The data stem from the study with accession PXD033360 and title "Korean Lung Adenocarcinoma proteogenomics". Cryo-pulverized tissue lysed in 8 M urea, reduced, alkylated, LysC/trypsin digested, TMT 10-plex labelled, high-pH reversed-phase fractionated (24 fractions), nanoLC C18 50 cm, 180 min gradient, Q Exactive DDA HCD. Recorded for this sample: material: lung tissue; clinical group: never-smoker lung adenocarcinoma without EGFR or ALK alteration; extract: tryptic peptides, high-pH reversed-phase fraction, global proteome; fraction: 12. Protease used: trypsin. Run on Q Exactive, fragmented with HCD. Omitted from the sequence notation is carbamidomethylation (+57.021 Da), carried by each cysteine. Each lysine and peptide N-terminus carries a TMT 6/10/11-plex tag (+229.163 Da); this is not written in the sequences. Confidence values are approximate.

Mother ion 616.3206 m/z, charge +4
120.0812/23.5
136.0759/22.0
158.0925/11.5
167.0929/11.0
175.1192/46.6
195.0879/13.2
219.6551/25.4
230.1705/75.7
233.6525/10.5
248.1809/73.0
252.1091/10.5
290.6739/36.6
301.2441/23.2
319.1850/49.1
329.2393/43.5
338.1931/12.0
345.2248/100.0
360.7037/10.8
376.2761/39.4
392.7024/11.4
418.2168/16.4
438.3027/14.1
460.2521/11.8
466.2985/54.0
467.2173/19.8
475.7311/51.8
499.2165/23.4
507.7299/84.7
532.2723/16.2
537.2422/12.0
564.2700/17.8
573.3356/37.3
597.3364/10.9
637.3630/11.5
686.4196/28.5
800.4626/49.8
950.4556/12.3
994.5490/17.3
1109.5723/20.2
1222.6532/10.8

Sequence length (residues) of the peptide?
20 residues.

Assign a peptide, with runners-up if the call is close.
  VHNGM[Oxidation]DDLILDGHNILDGLR (prob. 99%)

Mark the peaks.
y3 = 345.2248, b7 2+ = 507.7299, cleaved tag = 230.1705, b2 = 466.2985, y7 = 800.4626, b4 2+ = 319.1850, y1 = 175.1192, b1 = 329.2393, y5 = 573.3356, b3 2+ = 290.6739, y6 = 686.4196, b7-NH3 2+ = 499.2165, a1 = 301.2441, y10 = 1109.5723, b8 2+ = 564.2700, y9 = 994.5490, a2 = 438.3027, internal GH = 195.0879, b7-CH4SO = 950.4556, y4 = 460.2521, b4 = 637.3630, y1-NH3 = 158.0925, b5 2+ = 392.7024, internal GH-CO = 167.0929, y11 = 1222.6532, b2 2+ = 233.6525, internal HN = 252.1091

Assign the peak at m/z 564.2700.
Identity of m/z 564.2700: b8 2+ - the first 8 residues (VHNGMDDL), charge 2+.

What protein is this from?
Golgi SNAP receptor complex member 2 (GOSR2, O14653), residues 133 to 152.

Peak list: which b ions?
b1, b2, b3, b4, b5, b7 and b8.

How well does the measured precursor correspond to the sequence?
The expected m/z is 616.3219, making the error -2.2 ppm.